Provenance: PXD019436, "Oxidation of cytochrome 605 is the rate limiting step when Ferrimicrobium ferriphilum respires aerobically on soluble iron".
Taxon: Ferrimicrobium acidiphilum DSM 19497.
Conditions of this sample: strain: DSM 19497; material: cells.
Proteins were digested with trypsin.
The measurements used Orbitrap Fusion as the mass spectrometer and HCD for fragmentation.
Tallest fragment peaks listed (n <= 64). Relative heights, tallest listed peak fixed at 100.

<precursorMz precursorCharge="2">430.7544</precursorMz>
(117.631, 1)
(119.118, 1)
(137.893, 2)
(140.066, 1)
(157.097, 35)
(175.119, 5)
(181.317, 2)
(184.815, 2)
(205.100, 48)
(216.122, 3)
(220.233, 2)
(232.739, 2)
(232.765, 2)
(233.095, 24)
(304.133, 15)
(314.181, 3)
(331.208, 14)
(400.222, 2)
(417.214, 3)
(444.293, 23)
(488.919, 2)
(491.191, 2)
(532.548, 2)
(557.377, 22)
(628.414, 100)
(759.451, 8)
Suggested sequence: TMALLGVR (0.99)
Mods: none
Elemental formula: C37H69N11O10S
Theoretical neutral mass: 859.4950 Da
Error: -0.8 ppm
Explained intensity: 92%
Protein match: (S)-mandelate dehydrogenase (mdlB2, A0A0D8FUE4)
Residues: 382-389
Residues the ladder does not order: G6-V7
Interpreted peaks: 157.097 int(GV) | 175.119 y(1) | 205.100 a(2) | 233.095 b(2) | 304.133 b(3) | 314.181 y(3)-NH3 | 331.208 y(3) | 417.214 b(4) | 444.293 y(4) | 557.377 y(5) | 628.414 y(6) | 759.451 y(7)